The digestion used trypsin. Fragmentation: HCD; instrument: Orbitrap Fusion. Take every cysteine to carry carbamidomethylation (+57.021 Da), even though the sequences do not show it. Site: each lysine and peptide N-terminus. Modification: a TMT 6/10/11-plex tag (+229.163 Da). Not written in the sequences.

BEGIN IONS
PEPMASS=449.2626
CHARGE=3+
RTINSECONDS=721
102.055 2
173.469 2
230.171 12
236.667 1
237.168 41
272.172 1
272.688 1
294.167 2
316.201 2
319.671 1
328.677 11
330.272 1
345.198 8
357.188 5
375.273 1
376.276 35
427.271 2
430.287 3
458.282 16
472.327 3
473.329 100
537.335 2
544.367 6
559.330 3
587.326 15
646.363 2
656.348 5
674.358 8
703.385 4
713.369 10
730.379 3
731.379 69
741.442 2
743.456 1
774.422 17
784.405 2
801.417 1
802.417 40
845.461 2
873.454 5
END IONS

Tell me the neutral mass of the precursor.
1344.766 Da [(m/z − 1.00728) × 3].

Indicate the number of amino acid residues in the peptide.
It contains 9 residues.

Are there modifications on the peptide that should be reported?
No, none to report.

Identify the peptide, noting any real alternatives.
{"DIESGAAPK": 0.99}

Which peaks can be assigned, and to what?
102.055 = imm. E; 230.171 = whole tag; 237.168 = y2++; 272.688 = y3++; 345.198 = b1; 376.276 = y1; 430.287 = a2; 458.282 = b2; 473.329 = y2; 544.367 = y3; 559.330 = a3; 587.326 = b3; 646.363 = a4; 656.348 = b4-H2O; 674.358 = b4; 703.385 = a5; 713.369 = b5-H2O; 731.379 = b5; 741.442 = y6-H2O; 774.422 = a6; 784.405 = b6-H2O; 802.417 = b6; 845.461 = a7; 873.454 = b7

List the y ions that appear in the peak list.
y1, y2 and y3.